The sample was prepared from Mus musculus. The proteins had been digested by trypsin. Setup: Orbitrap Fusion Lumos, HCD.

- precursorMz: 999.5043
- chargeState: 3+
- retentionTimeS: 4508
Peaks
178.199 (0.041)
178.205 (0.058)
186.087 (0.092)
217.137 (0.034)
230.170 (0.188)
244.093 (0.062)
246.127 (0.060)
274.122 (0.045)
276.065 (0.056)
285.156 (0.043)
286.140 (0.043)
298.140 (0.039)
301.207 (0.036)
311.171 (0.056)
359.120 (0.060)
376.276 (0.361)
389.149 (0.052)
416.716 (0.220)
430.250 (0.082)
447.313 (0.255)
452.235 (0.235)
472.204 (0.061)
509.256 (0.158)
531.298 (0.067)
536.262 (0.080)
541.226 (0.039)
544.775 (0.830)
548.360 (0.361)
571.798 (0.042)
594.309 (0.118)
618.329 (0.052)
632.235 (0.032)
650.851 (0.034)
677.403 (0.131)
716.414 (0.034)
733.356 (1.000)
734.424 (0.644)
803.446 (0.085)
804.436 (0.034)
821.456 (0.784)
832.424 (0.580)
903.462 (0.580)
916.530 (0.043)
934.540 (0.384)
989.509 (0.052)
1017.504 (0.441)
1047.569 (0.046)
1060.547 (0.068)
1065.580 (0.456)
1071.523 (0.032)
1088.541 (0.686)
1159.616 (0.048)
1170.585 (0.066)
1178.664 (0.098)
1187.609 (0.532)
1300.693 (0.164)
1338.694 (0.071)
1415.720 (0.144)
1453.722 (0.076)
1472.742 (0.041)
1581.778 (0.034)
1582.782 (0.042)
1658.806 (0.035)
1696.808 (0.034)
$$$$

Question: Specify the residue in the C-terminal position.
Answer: The residue is lysine (K).

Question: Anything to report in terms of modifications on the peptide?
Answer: Yes. Modification list: a TMT 6/10/11-plex tag on the N-terminus, carbamidomethylation on C16 and a TMT 6/10/11-plex tag on K25.

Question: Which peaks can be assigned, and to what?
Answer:
- 733.356: b5
- 821.456: y6
- 1088.541: b9
- 734.424: y5
- 832.424: b6
- 903.462: b7
- 1187.609: b10
- 1065.580: y8
- 1017.504: b8
- 934.540: y7
- 376.276: y1
- 548.360: y3
- 447.313: y2
- 230.170: cleaved tag
- 1300.693: b11
- 1415.720: b12
- 677.403: y4
- 1178.664: y9
- 186.087: int AN
- 803.446: y6-H2O
- 430.250: b2
- 1453.722: y11
- 1338.694: y10
- 1060.547: a9
- 531.298: b3
- 1170.585: b10-NH3
- 244.093: int DGA
- 246.127: int C(+57.02)I-CO
- 359.120: int DGAD
- 276.065: int DC(+57.02)
- 618.329: b4
- 389.149: int DC(+57.02)I
- 989.509: a8
- 1159.616: a10
- 1047.569: y8-H2O
- 274.122: int C(+57.02)I
- 285.156: int VAN
- 286.140: int DVA
- 916.530: y7-H2O
- 1582.782: y13 M+1
- 1472.742: b13
- 301.207: b1
- 1658.806: b15
- 716.414: y5-H2O
- 804.436: y6-NH3
- 1581.778: y13
- 1696.808: y14
- 1071.523: b9-NH3

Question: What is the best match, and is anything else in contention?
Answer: (+229.16)-AETSDVANAVLDGADC(+57.02)IMLSGETAK(+229.16)
Confidence: very high
Alternative assignments: none found